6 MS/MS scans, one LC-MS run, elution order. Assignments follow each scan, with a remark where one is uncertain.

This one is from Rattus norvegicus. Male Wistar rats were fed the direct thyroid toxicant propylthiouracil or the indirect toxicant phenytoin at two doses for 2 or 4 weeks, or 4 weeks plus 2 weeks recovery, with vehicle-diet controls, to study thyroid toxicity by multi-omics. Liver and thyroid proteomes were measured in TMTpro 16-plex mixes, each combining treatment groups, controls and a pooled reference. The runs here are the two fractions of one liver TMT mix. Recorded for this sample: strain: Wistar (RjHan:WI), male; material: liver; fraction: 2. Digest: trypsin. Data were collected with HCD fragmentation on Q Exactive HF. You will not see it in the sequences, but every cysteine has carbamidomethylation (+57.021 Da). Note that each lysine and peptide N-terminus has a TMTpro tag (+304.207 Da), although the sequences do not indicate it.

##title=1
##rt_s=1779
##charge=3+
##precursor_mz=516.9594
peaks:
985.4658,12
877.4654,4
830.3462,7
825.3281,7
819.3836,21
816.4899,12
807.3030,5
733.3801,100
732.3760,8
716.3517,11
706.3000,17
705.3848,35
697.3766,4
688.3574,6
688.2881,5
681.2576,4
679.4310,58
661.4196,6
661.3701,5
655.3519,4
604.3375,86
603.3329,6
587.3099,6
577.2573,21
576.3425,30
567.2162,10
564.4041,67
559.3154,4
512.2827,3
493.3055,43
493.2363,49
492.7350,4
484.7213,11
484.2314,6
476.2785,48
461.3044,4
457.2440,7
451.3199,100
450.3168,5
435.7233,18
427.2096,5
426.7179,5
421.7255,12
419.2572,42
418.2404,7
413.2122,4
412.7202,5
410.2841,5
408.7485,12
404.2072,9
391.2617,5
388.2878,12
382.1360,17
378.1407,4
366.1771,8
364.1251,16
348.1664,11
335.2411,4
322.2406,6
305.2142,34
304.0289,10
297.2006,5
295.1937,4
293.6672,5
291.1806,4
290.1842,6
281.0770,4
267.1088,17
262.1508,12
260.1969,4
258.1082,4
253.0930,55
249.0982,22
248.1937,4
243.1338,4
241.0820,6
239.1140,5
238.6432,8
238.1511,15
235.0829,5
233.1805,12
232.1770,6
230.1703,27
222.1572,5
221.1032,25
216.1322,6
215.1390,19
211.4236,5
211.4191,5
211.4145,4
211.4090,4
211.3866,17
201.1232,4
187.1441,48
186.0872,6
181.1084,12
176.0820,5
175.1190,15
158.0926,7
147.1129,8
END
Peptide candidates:
1. NGQEHDIK, probability 99%
Modifications: only the fixed ones | Formula: C54[13C]14H111N15[15N]4O21 | Calculated monoisotopic mass: 1547.8553 Da | Precursor mass error: +0.7 ppm | Taxon: Rattus norvegicus
Ion assignments: y1 451.3199, y2 564.4041, y3 679.4310, y4 816.4899, y4²⁺ 408.7485, b1 419.2572, b2 476.2785, b3 604.3375, b4 733.3801, b5²⁺ 435.7233, b6 985.4658, b6²⁺ 493.2363, y3-H2O 661.4196, b3-NH3 587.3099, b4-NH3 716.3517, b5-H2O²⁺ 426.7179, b5-NH3²⁺ 427.2096, b6-H2O²⁺ 484.2314, b6-NH3²⁺ 484.7213, a1 391.2617, a3 576.3425, a4 705.3848, internal GQ-CO 158.0926, internal GQ 186.0872, internal EH-CO 239.1140, internal EH-H2O 249.0982, internal HD 253.0930, internal QE 258.1082, internal EH 267.1088, internal EHD-H2O 364.1251, internal HDI 366.1771, internal EHD 382.1360, cleaved tag 305.2142

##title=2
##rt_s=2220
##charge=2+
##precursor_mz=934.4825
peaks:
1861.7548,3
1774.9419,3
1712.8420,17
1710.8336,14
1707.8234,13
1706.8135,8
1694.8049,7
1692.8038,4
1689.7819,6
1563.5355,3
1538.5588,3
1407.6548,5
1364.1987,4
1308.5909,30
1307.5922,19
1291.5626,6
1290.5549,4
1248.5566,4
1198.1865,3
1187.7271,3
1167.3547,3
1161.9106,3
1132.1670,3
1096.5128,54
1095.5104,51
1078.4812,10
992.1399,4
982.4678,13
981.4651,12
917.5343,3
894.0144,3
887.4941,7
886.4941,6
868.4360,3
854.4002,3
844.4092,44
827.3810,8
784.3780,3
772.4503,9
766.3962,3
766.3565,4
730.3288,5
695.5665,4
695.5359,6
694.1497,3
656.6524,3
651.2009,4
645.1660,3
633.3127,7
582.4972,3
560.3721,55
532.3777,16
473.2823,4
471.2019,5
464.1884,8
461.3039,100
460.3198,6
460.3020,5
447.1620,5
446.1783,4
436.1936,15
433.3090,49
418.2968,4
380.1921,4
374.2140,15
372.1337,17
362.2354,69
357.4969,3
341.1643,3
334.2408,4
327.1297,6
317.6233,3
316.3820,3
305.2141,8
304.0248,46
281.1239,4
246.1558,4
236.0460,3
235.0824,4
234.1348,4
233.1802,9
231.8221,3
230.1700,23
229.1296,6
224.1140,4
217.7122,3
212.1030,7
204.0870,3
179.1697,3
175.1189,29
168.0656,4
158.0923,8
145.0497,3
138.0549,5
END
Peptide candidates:
1. GVVPDNHPNCVGAAR isolated at M+1, probability 99%
Modifications: only the fixed ones | Formula: C72[13C]7H128N24[15N]2O24S | Calculated monoisotopic mass: 1865.9491 Da | Taxon: Rattus norvegicus
Ion assignments: y1 175.1189, y2 246.1558, y4 374.2140, y5 473.2823, y6 633.3127, y8 844.4092, y9 981.4651, y10 1095.5104, y12 1307.5922, b1 362.2354, b2 461.3039, b3 560.3721, b5 772.4503, b6 886.4941, y1-NH3 158.0923, y2-NH3 229.1296, y7-NH3 730.3288, y8-NH3 827.3810, y10-NH3 1078.4812, y12-NH3 1290.5549, a1 334.2408, a2 433.3090, a3 532.3777, internal PN 212.1030, internal PDN 327.1297, internal PNC 372.1337, internal PDNH 464.1884, internal PNCV 471.2019, cleaved tag 305.2141, b6 iso1 887.4941, y9 iso1 982.4678, y10 iso1 1096.5128, y12-NH3 iso1 1291.5626, y12 iso1 1308.5909

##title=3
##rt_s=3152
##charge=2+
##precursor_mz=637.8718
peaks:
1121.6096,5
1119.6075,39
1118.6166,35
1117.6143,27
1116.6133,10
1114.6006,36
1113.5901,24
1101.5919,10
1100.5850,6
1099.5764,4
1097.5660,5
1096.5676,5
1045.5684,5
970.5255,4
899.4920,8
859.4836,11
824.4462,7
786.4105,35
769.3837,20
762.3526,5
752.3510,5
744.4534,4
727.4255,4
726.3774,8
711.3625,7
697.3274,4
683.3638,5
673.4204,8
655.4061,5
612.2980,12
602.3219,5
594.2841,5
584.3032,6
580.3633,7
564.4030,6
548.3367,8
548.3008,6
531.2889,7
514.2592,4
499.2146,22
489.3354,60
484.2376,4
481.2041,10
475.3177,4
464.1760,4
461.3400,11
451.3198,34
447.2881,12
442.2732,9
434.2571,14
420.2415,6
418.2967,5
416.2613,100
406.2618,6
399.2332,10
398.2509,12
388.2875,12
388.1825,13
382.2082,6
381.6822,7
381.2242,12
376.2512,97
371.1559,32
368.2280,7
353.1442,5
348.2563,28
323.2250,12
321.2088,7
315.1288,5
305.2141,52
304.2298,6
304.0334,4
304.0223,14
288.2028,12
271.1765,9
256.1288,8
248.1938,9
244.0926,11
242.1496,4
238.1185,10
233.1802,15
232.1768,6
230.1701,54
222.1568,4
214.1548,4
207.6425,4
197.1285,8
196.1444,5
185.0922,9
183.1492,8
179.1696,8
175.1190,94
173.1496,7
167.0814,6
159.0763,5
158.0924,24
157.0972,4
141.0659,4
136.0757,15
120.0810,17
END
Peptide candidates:
1. AIPSADQIR, probability 99%
Modifications: only the fixed ones | Formula: C49[13C]7H96N14[15N]2O17 | Calculated monoisotopic mass: 1273.7315 Da | Precursor mass error: -1.9 ppm | Taxon: Rattus norvegicus
Ion assignments: y1 175.1190, y2 288.2028, y3 416.2613, y4 531.2889, y5 602.3219, y7 786.4105, y8 899.4920, b1 376.2512, b2 489.3354, b4 673.4204, b5 744.4534, b6 859.4836, y1-NH3 158.0924, y2-NH3 271.1765, y3-H2O 398.2509, y3-NH3 399.2332, y4-NH3 514.2592, y7-NH3 769.3837, b4-H2O 655.4061, a1 348.2563, a2 461.3400, internal PSA-H2O 238.1185, internal PSA 256.1288, internal ADQ 315.1288, internal PSAD 371.1559, internal PSADQ 499.2146, internal PSADQI 612.2980, cleaved tag 305.2141

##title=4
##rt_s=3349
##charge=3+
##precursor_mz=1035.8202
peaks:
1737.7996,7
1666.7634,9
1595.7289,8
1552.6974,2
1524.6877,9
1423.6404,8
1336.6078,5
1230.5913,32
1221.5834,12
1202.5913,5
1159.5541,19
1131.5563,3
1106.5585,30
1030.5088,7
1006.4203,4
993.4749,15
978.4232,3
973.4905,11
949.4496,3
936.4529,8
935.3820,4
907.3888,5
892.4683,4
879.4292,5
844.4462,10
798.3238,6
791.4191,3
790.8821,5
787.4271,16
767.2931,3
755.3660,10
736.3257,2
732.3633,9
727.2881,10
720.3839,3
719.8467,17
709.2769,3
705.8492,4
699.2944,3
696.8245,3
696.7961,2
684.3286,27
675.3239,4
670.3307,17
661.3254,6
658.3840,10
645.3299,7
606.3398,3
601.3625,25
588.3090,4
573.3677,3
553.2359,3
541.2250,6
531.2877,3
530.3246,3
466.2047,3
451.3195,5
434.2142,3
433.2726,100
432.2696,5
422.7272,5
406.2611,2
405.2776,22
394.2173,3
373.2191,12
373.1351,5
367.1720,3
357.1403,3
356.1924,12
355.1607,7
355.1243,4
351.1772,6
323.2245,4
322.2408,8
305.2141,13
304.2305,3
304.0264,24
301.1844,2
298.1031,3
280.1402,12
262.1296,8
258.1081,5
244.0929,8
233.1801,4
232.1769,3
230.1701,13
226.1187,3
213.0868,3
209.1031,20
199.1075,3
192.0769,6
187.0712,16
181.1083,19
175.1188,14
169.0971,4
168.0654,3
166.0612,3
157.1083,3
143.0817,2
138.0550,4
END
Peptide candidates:
1. QPAGEGEGEAHAAATSDDLGGFSGGGTPTR isolated at M+1, probability 99%
Modifications: only the fixed ones | Formula: C122[13C]7H199N37[15N]2O50 | Calculated monoisotopic mass: 3103.4404 Da | Taxon: Rattus norvegicus
Ion assignments: y1 175.1188, y3 373.2191, y5 531.2877, y6 588.3090, y7 645.3299, y8 732.3633, y9 879.4292, y10 936.4529, y11 993.4749, y12 1106.5585, y13 1221.5834, y14 1336.6078, y15 1423.6404, y16 1524.6877, y17 1595.7289, y18 1666.7634, y19 1737.7996, b1 433.2726, b2 530.3246, b3 601.3625, b4 658.3840, b5 787.4271, b6 844.4462, b7 973.4905, b8 1030.5088, b9 1159.5541, b10 1230.5913, b11²⁺ 684.3286, b12²⁺ 719.8467, b13²⁺ 755.3660, b14²⁺ 790.8821, y1-H2O 157.1083, y3-NH3 356.1924, b11-H2O²⁺ 675.3239, a1 405.2776, a3 573.3677, a9 1131.5563, a10 1202.5913, internal AA 143.0817, internal PA 169.0971, internal AH-CO 181.1083, internal GE 187.0712, internal TP 199.1075, internal AH 209.1031, internal PAG 226.1187, internal GEG 244.0929, internal AGE 258.1081, internal AHA 280.1402, internal AHAA 351.1772, internal PAGE 355.1607, internal GEGE 373.1351, internal PAGEGE 541.2250, cleaved tag 305.2141

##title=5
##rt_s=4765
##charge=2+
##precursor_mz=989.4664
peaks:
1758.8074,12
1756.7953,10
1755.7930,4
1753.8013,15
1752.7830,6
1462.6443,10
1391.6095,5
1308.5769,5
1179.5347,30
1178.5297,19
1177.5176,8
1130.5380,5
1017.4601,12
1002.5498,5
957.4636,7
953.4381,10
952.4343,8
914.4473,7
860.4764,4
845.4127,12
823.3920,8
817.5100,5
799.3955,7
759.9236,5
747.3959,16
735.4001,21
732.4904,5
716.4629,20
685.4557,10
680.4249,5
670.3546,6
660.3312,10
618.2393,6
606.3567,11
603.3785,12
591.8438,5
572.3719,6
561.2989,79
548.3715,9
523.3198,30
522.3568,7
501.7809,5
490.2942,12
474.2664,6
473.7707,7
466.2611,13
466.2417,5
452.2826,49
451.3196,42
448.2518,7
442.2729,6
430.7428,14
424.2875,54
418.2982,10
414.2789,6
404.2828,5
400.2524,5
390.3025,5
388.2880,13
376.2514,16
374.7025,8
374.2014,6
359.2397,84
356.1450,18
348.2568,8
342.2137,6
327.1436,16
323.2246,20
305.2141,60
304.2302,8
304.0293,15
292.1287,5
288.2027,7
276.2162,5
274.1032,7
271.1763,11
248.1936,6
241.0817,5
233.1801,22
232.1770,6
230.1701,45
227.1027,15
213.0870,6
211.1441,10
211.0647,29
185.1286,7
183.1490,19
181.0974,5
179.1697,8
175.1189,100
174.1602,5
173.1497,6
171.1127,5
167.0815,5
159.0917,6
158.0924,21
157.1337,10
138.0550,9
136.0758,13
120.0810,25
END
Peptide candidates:
1. FAM[+15.9949]EPEEFDSDALR isolated at M+1, probability 99%
Modifications: oxidation on M3 | Formula: C80[13C]7H130N18[15N]2O30S | Calculated monoisotopic mass: 1975.9158 Da | Taxon: Rattus norvegicus
Ion assignments: y1 175.1189, y2 288.2027, y3 359.2397, y4 474.2664, y5 561.2989, y7 823.3920, y8 952.4343, y10 1178.5297, b1 452.2826, b2 523.3198, b3 670.3546, b4 799.3955, y1-NH3 158.0924, y2-NH3 271.1763, y3-NH3 342.2137, b3-CH4SO 606.3567, b4-CH4SO 735.4001, a1 424.2875, internal SDA 274.1032, internal EPE 356.1450, internal PEEFD 618.2393, imm(F) 120.0810, cleaved tag 305.2141, y8 iso1 953.4381, y10 iso1 1179.5347

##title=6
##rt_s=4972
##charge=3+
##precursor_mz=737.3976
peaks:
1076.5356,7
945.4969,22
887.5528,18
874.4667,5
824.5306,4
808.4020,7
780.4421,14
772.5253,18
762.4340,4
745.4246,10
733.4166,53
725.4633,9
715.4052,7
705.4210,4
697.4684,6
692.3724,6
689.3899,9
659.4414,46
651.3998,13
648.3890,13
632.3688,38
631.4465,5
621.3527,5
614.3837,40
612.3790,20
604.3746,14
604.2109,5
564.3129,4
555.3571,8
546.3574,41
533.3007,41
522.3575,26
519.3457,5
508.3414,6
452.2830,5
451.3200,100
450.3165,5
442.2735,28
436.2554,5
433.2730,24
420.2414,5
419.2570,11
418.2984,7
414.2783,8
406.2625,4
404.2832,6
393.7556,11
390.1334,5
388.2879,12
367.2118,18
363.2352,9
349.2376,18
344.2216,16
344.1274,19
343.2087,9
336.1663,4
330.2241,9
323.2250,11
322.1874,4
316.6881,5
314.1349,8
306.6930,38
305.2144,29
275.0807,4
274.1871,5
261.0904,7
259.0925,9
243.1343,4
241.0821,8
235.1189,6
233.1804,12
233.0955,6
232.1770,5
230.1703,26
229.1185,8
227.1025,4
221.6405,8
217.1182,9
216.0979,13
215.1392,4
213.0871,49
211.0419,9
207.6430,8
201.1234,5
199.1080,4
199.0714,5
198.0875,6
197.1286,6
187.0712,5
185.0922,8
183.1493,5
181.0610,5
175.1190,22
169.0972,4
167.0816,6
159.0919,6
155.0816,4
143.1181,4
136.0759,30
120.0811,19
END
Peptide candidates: not identified